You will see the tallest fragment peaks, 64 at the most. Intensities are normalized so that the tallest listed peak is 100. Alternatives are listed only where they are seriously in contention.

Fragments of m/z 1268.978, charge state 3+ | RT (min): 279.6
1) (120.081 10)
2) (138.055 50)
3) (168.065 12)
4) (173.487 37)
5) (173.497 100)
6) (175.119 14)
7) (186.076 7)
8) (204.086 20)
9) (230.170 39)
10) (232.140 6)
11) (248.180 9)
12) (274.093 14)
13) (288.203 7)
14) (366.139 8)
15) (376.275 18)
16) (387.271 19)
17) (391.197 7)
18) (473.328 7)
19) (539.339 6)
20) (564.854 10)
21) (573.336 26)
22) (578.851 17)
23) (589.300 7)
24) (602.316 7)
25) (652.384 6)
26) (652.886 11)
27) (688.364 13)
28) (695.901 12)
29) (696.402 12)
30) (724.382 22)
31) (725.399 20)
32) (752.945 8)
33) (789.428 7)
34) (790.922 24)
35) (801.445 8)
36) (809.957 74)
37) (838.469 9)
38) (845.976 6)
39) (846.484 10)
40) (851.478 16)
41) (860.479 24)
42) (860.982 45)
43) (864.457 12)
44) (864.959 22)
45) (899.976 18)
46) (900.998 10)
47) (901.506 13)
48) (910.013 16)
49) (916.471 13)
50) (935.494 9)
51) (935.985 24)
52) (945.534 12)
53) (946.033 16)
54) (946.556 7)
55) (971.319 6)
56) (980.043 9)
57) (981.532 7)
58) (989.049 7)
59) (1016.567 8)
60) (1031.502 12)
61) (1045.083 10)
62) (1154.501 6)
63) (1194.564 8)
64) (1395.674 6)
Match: [TMT6plex]-TEEK[TMT6plex]PIFSLDTVASAESM[Oxidation]SIYDDIDADVLR
ID confidence: 99%
Elemental formula: C160[13C]8H268N36[15N]2O59S | Calculated monoisotopic mass: 3803.9069 Da | Matched intensity: 45% | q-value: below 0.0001 | Source protein: ATP synthase subunit gamma (ATP5C1, A0A0B8RW24) | Measured neutral mass: 3803.912 Da | Order not fixed by the main ion series: T1-E3, P5-I6, L9-D10, A15-I20, A26-D27
Peak identities:
1) (120.081 10) [imm F]
2) (138.055 50) [unassigned]
3) (168.065 12) [unassigned]
4) (173.487 37) [unassigned]
5) (173.497 100) [unassigned]
6) (175.119 14) [y1]
7) (186.076 7) [unassigned]
8) (204.086 20) [unassigned]
9) (230.170 39) [whole tag]
10) (232.140 6) [unassigned]
11) (248.180 9) [unassigned]
12) (274.093 14) [unassigned]
13) (288.203 7) [y2]
14) (366.139 8) [unassigned]
15) (376.275 18) [unassigned]
16) (387.271 19) [y3]
17) (391.197 7) [unassigned]
18) (473.328 7) [unassigned]
19) (539.339 6) [unassigned]
20) (564.854 10) [unassigned]
21) (573.336 26) [y5]
22) (578.851 17) [b6^2]
23) (589.300 7) [b3]
24) (602.316 7) [unassigned]
25) (652.384 6) [b7^2]
26) (652.886 11) [unassigned]
27) (688.364 13) [y6]
28) (695.901 12) [b8^2]
29) (696.402 12) [b8^2 isotope]
30) (724.382 22) [unassigned]
31) (725.399 20) [unassigned]
32) (752.945 8) [unassigned]
33) (789.428 7) [unassigned]
34) (790.922 24) [unassigned]
35) (801.445 8) [y7]
36) (809.957 74) [b10^2]
37) (838.469 9) [unassigned]
38) (845.976 6) [unassigned]
39) (846.484 10) [unassigned]
40) (851.478 16) [b11-H2O^2]
41) (860.479 24) [b11^2]
42) (860.982 45) [b11^2 isotope]
43) (864.457 12) [unassigned]
44) (864.959 22) [unassigned]
45) (899.976 18) [unassigned]
46) (900.998 10) [unassigned]
47) (901.506 13) [b12-NH3^2]
48) (910.013 16) [b12^2]
49) (916.471 13) [y8]
50) (935.494 9) [unassigned]
51) (935.985 24) [unassigned]
52) (945.534 12) [b13^2]
53) (946.033 16) [b13^2 isotope]
54) (946.556 7) [b4]
55) (971.319 6) [unassigned]
56) (980.043 9) [b14-H2O^2]
57) (981.532 7) [unassigned]
58) (989.049 7) [b14^2]
59) (1016.567 8) [unassigned]
60) (1031.502 12) [y9]
61) (1045.083 10) [unassigned]
62) (1154.501 6) [unassigned]
63) (1194.564 8) [y10]
64) (1395.674 6) [unassigned]

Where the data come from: Taxon: Sus scrofa domesticus. The study asks how low cumulative doses of doxorubicin affect the myocardium of pigs with pre-existing left ventricular pressure overload from aortic banding. Sixteen pigs were split into control, doxorubicin, banding and banding plus doxorubicin groups, and the heart tissue was analysed by TMT10plex quantitative proteomics, with groups mixed within each multiplex run. Recorded for this sample: strain: Large White; material: myocardial tissue. Proteolysis: trypsin. MS instrument: Orbitrap Fusion | fragmentation: HCD.